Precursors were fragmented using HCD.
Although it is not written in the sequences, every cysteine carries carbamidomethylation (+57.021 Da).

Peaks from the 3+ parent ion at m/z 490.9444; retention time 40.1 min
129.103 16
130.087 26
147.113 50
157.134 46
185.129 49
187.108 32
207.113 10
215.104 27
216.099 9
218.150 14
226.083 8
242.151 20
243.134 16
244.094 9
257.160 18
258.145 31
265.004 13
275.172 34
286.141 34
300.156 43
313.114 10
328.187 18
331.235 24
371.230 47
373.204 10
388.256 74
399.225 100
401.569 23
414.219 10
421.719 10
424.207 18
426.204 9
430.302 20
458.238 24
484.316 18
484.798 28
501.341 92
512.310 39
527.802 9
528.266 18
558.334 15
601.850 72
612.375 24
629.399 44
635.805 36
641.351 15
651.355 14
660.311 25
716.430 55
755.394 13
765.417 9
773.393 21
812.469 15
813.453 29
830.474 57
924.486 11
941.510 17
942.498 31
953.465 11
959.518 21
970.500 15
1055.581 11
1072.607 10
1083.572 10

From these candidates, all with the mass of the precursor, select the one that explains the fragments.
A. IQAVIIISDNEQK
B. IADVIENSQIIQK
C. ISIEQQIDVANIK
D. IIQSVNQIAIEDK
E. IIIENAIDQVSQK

Selected: B, IADVIENSQIIQK. Count of matched b and y ions: 3 for A, 16 for B, 1 for C, 1 for D and 2 for E.

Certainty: almost certain, 99%
What each peak is: [(399.225, "b(4)"), (501.341, "y(4)"), (388.256, "y(3)"), (830.474, "y(7)"), (716.430, "y(6)"), (147.113, "y(1)"), (185.129, "b(2)"), (371.230, "y(3)-NH3"), (157.134, "a(2)"), (629.399, "y(5)"), (300.156, "b(3)"), (512.310, "b(5)"), (275.172, "y(2)"), (286.141, "internal ADV"), (187.108, "internal DV-CO"), (942.498, "y(8)-NH3"), (258.145, "y(2)-NH3"), (813.453, "y(7)-NH3"), (215.104, "internal DV"), (130.087, "y(1)-NH3"), (612.375, "y(5)-NH3"), (959.518, "y(8)"), (242.151, "internal QI"), (328.187, "internal DVI"), (257.160, "y(2)-H2O"), (484.316, "y(4)-NH3"), (941.510, "y(8)-H2O"), (243.134, "internal IE"), (129.103, "y(1)-H2O"), (812.469, "y(7)-H2O"), (641.351, "b(6)"), (755.394, "b(7)"), (953.465, "b(9)-NH3"), (1055.581, "y(9)-NH3"), (1072.607, "y(9)"), (1083.572, "b(10)"), (216.099, "internal SQ"), (244.094, "internal EN"), (527.802, "y(9)-H2O^2"), (226.083, "internal EN-H2O")]